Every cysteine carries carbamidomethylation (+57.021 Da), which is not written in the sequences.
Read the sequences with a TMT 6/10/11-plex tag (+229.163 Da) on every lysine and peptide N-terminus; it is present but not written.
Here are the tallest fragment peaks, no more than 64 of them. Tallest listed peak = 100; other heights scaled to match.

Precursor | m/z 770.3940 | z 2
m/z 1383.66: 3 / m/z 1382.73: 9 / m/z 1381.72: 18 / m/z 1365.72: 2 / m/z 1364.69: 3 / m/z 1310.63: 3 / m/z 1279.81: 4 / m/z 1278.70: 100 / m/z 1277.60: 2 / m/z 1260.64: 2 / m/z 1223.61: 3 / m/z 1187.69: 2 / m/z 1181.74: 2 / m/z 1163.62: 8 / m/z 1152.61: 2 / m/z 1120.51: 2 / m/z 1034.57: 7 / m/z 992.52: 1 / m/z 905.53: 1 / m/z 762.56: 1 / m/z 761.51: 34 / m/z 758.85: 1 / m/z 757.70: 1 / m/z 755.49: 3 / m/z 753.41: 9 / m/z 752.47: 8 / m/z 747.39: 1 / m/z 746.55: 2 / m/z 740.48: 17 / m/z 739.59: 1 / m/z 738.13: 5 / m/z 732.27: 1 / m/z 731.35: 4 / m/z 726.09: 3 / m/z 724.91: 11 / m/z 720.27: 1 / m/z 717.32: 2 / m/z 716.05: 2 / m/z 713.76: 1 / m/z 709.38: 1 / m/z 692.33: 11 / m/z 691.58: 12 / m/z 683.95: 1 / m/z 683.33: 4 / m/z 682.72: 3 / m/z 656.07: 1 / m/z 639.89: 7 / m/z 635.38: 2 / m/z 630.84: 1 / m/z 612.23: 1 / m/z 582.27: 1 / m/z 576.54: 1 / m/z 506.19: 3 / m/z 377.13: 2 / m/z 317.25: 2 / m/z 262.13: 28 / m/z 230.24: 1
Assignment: SACKEEDSR (near certain)
Mass error: -1.9 ppm
Share of listed intensity explained: 54%
Bond coverage: 6 of 8
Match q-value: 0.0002
Taxon: Rattus norvegicus
Order not fixed by the main ion series: A2-K4
Peak assignments:
m/z 1383.66: 3 ? / m/z 1382.73: 9 ? / m/z 1381.72: 18 ? / m/z 1365.72: 2 ? / m/z 1364.69: 3 ? / m/z 1310.63: 3 ? / m/z 1279.81: 4 b7 M+1 / m/z 1278.70: 100 b7 / m/z 1277.60: 2 ? / m/z 1260.64: 2 ? / m/z 1223.61: 3 y8 / m/z 1187.69: 2 ? / m/z 1181.74: 2 ? / m/z 1163.62: 8 b6 / m/z 1152.61: 2 ? / m/z 1120.51: 2 ? / m/z 1034.57: 7 b5 / m/z 992.52: 1 ? / m/z 905.53: 1 b4 / m/z 762.56: 1 ? / m/z 761.51: 34 parent-H2O^2 / m/z 758.85: 1 ? / m/z 757.70: 1 ? / m/z 755.49: 3 ? / m/z 753.41: 9 ? / m/z 752.47: 8 ? / m/z 747.39: 1 ? / m/z 746.55: 2 ? / m/z 740.48: 17 ? / m/z 739.59: 1 ? / m/z 738.13: 5 ? / m/z 732.27: 1 ? / m/z 731.35: 4 ? / m/z 726.09: 3 ? / m/z 724.91: 11 ? / m/z 720.27: 1 ? / m/z 717.32: 2 ? / m/z 716.05: 2 ? / m/z 713.76: 1 ? / m/z 709.38: 1 ? / m/z 692.33: 11 ? / m/z 691.58: 12 ? / m/z 683.95: 1 ? / m/z 683.33: 4 b8^2 / m/z 682.72: 3 ? / m/z 656.07: 1 ? / m/z 639.89: 7 b7^2 / m/z 635.38: 2 ? / m/z 630.84: 1 ? / m/z 612.23: 1 ? / m/z 582.27: 1 ? / m/z 576.54: 1 ? / m/z 506.19: 3 y4 / m/z 377.13: 2 ? / m/z 317.25: 2 ? / m/z 262.13: 28 y2 / m/z 230.24: 1 ?

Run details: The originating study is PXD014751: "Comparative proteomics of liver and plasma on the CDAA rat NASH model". Taxonomy: Rattus norvegicus. Sample details: strain: Han Wistar (RjHan:WI); time: 12 weeks on diet; diet: CDAA and CSAA animals mixed in one TMT plex. Proteolytic enzyme: trypsin. Instrument used: Orbitrap Fusion Lumos. Fragmentation used: CID. The fragment scans are low resolution (about ±0.5 m/z).